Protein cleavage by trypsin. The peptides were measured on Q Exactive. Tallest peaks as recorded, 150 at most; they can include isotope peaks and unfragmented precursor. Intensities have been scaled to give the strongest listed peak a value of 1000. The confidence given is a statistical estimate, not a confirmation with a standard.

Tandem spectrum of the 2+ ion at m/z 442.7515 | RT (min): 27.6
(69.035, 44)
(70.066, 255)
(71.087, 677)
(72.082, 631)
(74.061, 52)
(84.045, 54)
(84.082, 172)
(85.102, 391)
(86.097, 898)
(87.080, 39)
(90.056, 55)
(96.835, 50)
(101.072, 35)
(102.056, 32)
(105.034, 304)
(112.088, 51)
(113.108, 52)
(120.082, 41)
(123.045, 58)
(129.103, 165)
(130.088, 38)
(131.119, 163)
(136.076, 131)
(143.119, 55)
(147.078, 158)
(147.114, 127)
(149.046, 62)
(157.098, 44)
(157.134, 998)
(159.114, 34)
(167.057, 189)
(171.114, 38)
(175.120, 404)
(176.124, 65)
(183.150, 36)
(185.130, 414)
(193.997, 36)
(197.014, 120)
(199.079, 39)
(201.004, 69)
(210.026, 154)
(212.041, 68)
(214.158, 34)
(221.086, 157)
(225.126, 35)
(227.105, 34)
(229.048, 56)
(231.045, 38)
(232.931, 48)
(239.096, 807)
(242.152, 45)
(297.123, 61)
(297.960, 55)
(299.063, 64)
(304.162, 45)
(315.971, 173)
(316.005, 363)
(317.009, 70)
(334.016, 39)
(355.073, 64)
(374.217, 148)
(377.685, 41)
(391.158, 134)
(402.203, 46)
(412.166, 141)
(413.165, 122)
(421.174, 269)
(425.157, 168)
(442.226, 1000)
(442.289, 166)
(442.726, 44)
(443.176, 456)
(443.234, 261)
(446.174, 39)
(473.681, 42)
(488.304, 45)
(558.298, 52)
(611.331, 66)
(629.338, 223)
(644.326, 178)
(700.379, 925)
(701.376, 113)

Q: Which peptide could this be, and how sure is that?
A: ALAARPSAGA, confident

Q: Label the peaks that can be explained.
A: [(70.066, "immonium P"), (86.097, "immonium L/I"), (90.056, "y1"), (112.088, "immonium R-17"), (147.078, "y2"), (157.134, "a2"), (185.130, "b2"), (242.152, "b5^2"), (402.203, "y5"), (558.298, "y6"), (611.331, "y7-18"), (629.338, "y7"), (700.379, "y8"), (701.376, "y8 iso1")]

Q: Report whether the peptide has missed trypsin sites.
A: No missed sites.